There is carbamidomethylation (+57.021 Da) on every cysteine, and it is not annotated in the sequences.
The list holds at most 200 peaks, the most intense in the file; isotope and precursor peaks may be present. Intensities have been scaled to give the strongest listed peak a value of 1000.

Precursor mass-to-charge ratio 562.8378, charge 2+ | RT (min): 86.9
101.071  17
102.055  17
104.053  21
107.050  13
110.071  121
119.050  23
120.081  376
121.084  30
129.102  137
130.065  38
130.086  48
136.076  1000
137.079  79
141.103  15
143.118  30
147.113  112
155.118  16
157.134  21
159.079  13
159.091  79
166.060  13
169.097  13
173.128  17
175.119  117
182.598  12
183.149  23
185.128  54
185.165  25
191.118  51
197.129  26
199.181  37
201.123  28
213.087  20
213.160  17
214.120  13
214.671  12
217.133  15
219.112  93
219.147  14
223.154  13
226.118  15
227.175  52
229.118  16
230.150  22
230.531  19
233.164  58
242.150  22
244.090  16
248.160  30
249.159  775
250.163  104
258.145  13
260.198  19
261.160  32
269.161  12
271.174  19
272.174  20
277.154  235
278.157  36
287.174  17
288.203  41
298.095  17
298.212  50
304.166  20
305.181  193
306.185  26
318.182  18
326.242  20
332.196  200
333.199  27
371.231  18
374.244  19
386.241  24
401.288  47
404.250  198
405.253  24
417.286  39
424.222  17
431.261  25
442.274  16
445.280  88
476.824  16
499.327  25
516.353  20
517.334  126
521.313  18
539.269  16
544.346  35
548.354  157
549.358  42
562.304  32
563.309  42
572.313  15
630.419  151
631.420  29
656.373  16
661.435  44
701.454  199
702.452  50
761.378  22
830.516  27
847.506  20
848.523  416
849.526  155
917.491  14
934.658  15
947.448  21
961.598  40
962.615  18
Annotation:
  147.113 y_1 +K
  248.160 y_2 +T
  305.181 y_3 +G
  404.250 y_4 +V
  517.334 y_5 +L
  630.419 y_6 +L
  701.454 y_7 +A
  848.523 y_8 +F
  961.598 y_9 +L
  277.154 b_2 +YL
  424.222 b_3 +F
  129.102 y_1-H2O
  130.086 y_1-NH3
  230.150 y_2-H2O
  287.174 y_3-H2O
  386.241 y_4-H2O
  499.327 y_5-H2O
  830.516 y_8-H2O
  249.159 a_2
  157.134 int. AL-CO
  185.128 int. AL
  185.165 int. LV-CO
  191.118 int. FA-CO
  199.181 int. LL-CO
  213.160 int. LV
  219.112 int. FA
  227.175 int. LL
  233.164 int. LF-CO
  258.145 int. VGT
  261.160 int. LF
  298.212 int. ALL
  326.242 int. LLV
  332.196 int. LFA
  371.231 int. LVGT
  445.280 int. LFAL
  120.081 imm. F
  136.076 imm. Y
  121.084 imm. F iso1
  137.079 imm. Y iso1
  250.163 a_2 iso1
  278.157 b_2 iso1
  306.185 y_3 iso1
  333.199 int. LFA iso1
  405.253 y_4 iso1
  631.420 y_6 iso1
  702.452 y_7 iso1
  849.526 y_8 iso1
Interpretation: YLFALLVGTK (99%)
Modified residues: none | Monoisotopic mass: 1123.6641 Da | Bonds covered: 9 of 9 | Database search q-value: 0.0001 | Protein match: Ubiquitin carboxyl-terminal hydrolase 25 (USP25, Q9UHP3) | Residues: 227-236 | Protein's organism: Homo sapiens

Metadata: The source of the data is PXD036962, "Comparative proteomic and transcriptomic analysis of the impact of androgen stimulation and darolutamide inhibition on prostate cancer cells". Sample from Homo sapiens. Sample conditions: strain: VCaP; material: prostate cancer cell line. Enzyme used for proteolysis: trypsin. Instrument: Q Exactive Plus (fragmentation by HCD).